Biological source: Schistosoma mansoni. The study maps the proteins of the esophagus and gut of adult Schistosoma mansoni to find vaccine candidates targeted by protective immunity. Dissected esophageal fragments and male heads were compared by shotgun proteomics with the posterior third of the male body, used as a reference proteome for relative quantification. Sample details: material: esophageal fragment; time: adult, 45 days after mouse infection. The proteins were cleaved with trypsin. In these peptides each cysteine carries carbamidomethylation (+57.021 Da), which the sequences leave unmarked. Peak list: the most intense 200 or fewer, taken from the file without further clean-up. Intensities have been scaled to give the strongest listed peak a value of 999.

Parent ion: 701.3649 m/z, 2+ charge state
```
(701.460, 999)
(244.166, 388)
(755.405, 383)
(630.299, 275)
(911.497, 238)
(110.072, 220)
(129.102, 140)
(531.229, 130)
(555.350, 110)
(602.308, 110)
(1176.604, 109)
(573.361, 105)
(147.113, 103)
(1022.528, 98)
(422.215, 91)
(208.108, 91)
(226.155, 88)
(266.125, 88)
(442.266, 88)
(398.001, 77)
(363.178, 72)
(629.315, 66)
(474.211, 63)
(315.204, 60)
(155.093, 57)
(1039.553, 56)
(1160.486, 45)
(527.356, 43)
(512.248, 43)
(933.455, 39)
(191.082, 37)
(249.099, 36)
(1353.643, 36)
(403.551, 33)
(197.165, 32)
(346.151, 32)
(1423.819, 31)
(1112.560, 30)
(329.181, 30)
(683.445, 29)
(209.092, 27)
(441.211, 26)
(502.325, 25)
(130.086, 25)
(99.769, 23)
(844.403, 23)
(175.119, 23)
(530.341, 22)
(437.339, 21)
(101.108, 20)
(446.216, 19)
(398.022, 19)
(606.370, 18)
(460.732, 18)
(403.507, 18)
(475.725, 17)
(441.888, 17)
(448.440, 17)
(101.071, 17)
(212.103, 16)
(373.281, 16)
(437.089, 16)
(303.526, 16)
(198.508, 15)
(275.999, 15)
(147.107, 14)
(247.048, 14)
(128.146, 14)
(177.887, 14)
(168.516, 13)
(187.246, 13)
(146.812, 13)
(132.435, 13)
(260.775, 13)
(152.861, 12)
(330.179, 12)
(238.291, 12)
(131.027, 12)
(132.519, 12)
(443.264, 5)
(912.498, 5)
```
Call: QPHQGVPNTQAPK
Probability correct: 99%
Runners-up: none close
Modified residues: none | Matched intensity: 54% | Bond coverage: 7 of 12 | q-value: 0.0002 | Measured neutral mass: 1400.715 Da
Peak annotations:
* 101.071 = a1
* 101.108 = imm. K
* 110.072 = imm. H
* 129.102 = y1-H2O
* 130.086 = y1-NH3
* 147.113 = y1
* 208.108 = b2-H2O
* 209.092 = b2-NH3
* 212.103 = internal PN
* 226.155 = y2-H2O
* 244.166 = y2
* 266.125 = internal HQ
* 315.204 = y3
* 346.151 = b3-NH3
* 363.178 = b3
* 422.215 = internal HQGV
* 441.211 = internal PNTQ
* 474.211 = b4-NH3
* 512.248 = internal PNTQA
* 531.229 = b5-NH3
* 629.315 = b6-H2O
* 630.299 = b6-NH3
* 755.405 = y7
* 911.497 = y9
* 912.498 = y9 M+1
* 1022.528 = y10-NH3
* 1039.553 = y10
* 1176.604 = y11